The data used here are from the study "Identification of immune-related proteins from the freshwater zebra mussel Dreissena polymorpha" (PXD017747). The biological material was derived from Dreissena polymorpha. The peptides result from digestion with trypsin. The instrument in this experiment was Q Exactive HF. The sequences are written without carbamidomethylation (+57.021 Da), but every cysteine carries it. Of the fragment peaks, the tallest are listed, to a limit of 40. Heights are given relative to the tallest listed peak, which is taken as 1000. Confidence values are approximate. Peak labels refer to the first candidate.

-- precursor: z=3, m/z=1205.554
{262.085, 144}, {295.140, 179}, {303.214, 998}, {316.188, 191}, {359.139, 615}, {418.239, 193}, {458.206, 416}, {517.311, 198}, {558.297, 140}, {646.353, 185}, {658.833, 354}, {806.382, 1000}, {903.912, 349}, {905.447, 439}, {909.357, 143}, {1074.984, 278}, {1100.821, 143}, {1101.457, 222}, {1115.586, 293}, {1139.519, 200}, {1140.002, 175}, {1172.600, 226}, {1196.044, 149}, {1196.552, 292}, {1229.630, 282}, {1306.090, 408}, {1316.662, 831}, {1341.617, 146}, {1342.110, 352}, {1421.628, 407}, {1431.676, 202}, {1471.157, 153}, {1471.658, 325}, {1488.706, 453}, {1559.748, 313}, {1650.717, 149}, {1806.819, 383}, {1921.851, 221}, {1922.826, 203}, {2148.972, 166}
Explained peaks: 303.214 is y2 +RK, 418.239 is y3 +D, 517.311 is y4 +V, 646.353 is y5 +E, 806.382 is y6 +C, 905.447 is y7 +V, 1115.586 is y9 +PL, 558.297 is y9 2+, 1172.600 is y10 +G, 1229.630 is y11 +G, 1316.662 is y12 +S, 658.833 is y12 2+, 1431.676 is y13 +D, 1488.706 is y14 +G, 1559.748 is y15 +A, 1806.819 is y17 +SC, 903.912 is y17 2+, 1921.851 is y18 +D, 2148.972 is y21 +GGI, 1074.984 is y21 2+, 1139.519 is y22 2+ +E, 1196.044 is y23 2+ +L, 1306.090 is y25 2+ +GY, 1341.617 is y26 2+ +A, 1421.628 is y27 2+ +C, 1471.157 is y28 2+ +V, 316.188 is b3 +TLT, 1471.658 is y14-NH3, 262.085 is int NM[Oxidation], 359.139 is int PNM[Oxidation], 458.206 is int PNM[Oxidation]V, 1196.552 is y23 2+ M+1, 1342.110 is y26 2+ M+1
Possible sequences:
1. TLTPNM[Oxidation]VCAGYLEGGIDSCAGDSGGPLVCEVDRK	strong
Mods: oxidation on M6 | Elemental formula: C148H240N42O55S4 | Bonds covered: 23 of 33 | Source protein: Peptidase S1 domain-containing protein (DPMN_026703, A0A9D4RDS5) | Residues: 157-190 | Observed mass: 3613.640 Da